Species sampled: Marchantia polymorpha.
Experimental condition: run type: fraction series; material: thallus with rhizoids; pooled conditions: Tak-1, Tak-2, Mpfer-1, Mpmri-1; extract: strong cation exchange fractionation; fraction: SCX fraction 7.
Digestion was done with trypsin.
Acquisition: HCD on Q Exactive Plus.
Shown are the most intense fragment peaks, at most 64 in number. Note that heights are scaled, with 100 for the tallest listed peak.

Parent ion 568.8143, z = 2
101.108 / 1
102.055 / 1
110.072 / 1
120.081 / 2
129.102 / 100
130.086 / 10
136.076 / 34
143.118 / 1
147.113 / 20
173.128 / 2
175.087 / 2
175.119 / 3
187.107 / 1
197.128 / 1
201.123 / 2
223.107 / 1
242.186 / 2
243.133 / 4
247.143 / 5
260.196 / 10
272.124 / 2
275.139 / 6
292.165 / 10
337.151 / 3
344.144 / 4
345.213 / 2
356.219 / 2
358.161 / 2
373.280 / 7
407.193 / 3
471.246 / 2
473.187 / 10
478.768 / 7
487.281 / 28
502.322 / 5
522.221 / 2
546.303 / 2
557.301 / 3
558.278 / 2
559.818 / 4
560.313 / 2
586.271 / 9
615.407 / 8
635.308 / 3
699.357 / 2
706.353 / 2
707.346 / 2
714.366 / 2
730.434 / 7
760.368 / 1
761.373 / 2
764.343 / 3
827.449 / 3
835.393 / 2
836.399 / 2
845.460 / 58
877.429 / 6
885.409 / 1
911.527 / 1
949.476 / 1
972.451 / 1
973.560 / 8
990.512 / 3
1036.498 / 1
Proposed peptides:
  YKDDIELLK: 0.99
PTMs: none; Mass error: +1.4 ppm; Cleavages seen: 8 of 8; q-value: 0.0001; Observed mass: 1135.614 Da; Residues the ladder does not order: none
Annotation:
101.108 / 1 [imm. K]
102.055 / 1 [imm. E]
110.072 / 1 [none]
120.081 / 2 [none]
129.102 / 100 [y1-H2O]
130.086 / 10 [y1-NH3]
136.076 / 34 [imm. Y]
143.118 / 1 [none]
147.113 / 20 [y1]
173.128 / 2 [none]
175.087 / 2 [none]
175.119 / 3 [none]
187.107 / 1 [none]
197.128 / 1 [none]
201.123 / 2 [none]
223.107 / 1 [none]
242.186 / 2 [y2-H2O]
243.133 / 4 [internal IE]
247.143 / 5 [none]
260.196 / 10 [y2]
272.124 / 2 [none]
275.139 / 6 [b2-NH3]
292.165 / 10 [b2]
337.151 / 3 [none]
344.144 / 4 [internal DDI]
345.213 / 2 [none]
356.219 / 2 [internal IEL]
358.161 / 2 [internal DIE]
373.280 / 7 [y3]
407.193 / 3 [b3]
471.246 / 2 [internal DIEL]
473.187 / 10 [internal DDIE]
478.768 / 7 [y8-NH3++]
487.281 / 28 [y8++]
502.322 / 5 [y4]
522.221 / 2 [b4]
546.303 / 2 [none]
557.301 / 3 [none]
558.278 / 2 [none]
559.818 / 4 [none]
560.313 / 2 [none]
586.271 / 9 [none]
615.407 / 8 [y5]
635.308 / 3 [b5]
699.357 / 2 [none]
706.353 / 2 [none]
707.346 / 2 [none]
714.366 / 2 [none]
730.434 / 7 [y6]
760.368 / 1 [none]
761.373 / 2 [none]
764.343 / 3 [b6]
827.449 / 3 [y7-H2O]
835.393 / 2 [none]
836.399 / 2 [none]
845.460 / 58 [y7]
877.429 / 6 [b7]
885.409 / 1 [none]
911.527 / 1 [none]
949.476 / 1 [none]
972.451 / 1 [none]
973.560 / 8 [y8]
990.512 / 3 [b8]
1036.498 / 1 [none]